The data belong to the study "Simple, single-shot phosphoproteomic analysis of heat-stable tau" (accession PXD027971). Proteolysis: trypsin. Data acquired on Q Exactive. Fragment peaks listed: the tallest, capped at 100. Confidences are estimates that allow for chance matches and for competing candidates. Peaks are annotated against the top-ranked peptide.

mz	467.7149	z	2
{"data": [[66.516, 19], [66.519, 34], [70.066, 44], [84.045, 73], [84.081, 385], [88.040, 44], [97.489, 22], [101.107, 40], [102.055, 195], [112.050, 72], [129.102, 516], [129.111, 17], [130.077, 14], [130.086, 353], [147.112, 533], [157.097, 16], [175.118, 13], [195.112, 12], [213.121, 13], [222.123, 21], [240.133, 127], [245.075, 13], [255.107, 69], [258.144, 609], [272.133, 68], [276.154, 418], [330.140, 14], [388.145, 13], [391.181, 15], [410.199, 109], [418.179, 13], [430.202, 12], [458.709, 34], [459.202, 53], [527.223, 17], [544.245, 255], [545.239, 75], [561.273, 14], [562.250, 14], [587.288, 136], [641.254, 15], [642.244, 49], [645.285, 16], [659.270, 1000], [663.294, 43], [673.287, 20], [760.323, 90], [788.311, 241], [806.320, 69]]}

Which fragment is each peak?
  147.112 y1+
  276.154 y2+
  391.181 y3+
  663.294 y6+
  410.199 y7++
  272.133 b2+
  430.202 b4+
  544.245 b5+
  659.270 b6+
  330.140 b6++
  788.311 b7+
  129.102 y1-H2O+
  130.086 y1-NH3+
  258.144 y2-H2O+
  645.285 y6-H2O+
  255.107 b2-NH3+
  527.223 b5-NH3+
  642.244 b6-NH3+
  88.040 a1+
  760.323 a7+
  458.709 precursor-H2O++
  459.202 precursor-NH3++
  245.075 internal DE
  388.145 internal TGND
  84.045 E-H2O immonium
  84.081 K-NH3 immonium
  101.107 K immonium
  102.055 E immonium
  129.111 R immonium

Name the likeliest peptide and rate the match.
1. DRTGNDEK [confident, 99%]

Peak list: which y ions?
y1, y2, y3, y6 and y7.

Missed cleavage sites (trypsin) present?
Number missed: 1, directly after R2.

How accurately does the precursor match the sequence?
Calculated m/z: 467.7149; error: +0.1 ppm.